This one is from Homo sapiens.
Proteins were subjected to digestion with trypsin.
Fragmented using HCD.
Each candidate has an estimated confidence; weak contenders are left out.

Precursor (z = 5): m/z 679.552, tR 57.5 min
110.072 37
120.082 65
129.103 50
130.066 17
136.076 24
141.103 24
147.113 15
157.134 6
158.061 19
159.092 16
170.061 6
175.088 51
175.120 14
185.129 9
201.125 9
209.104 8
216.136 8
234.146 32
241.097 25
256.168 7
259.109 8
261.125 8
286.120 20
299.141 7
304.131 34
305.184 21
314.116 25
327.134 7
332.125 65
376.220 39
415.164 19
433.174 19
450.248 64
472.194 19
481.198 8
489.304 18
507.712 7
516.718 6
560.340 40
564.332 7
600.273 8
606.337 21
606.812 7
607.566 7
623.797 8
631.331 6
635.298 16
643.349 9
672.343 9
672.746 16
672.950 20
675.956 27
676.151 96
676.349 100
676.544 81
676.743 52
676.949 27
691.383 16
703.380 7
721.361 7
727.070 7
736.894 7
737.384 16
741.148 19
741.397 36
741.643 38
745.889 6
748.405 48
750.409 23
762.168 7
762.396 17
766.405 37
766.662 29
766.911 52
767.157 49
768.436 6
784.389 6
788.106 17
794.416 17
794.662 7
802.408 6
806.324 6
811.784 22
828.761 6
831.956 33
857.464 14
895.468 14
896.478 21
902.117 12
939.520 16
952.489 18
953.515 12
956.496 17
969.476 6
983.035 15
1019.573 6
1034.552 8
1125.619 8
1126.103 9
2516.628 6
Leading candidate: W[Oxidation]ETPYMHALAAAASSKGGRVLEVGFGMAIAASK (high, 95%)
Mods: oxidation on W1
Elemental formula: C151H237N41O44S2
Calculated monoisotopic mass: 3392.7010 Da
Matched intensity: 59%
Species: Homo sapiens
Measured neutral mass: 3392.724 Da
Stretches of unproven order: W1-E2, P4-M6, S15-K16, G17-V23
Identified fragments:
110.072	Imm-H
120.082	Imm-F
129.103	y1-H2O
136.076	Imm-Y
147.113	y1
157.134	int. AL-CO
159.092	Imm-W
175.088	a1
185.129	int. AL
209.104	int. HA
216.136	y2-H2O
234.146	y2
256.168	int. ALA
261.125	int. PY
304.131	a2
305.184	y3
314.116	b2-H2O
332.125	b2
376.220	y4
415.164	b3-H2O
433.174	b3
472.194	b7-H2O++
481.198	b7++
489.304	y5
507.712	b8-H2O++
516.718	b8++
560.340	y6
635.298	b11-H2O++
676.151	precursor-NH3^5
676.349	precursor-NH3^5 iso1
676.544	precursor-NH3^5 iso2
676.743	precursor-NH3^5 iso3
691.383	y7
748.405	y8
750.409	y24+++
788.106	y25+++
806.324	b6-H2O
811.784	y26+++
831.956	y17++
857.464	y27+++
895.468	y9
939.520	y19++
952.489	y10
983.035	y20++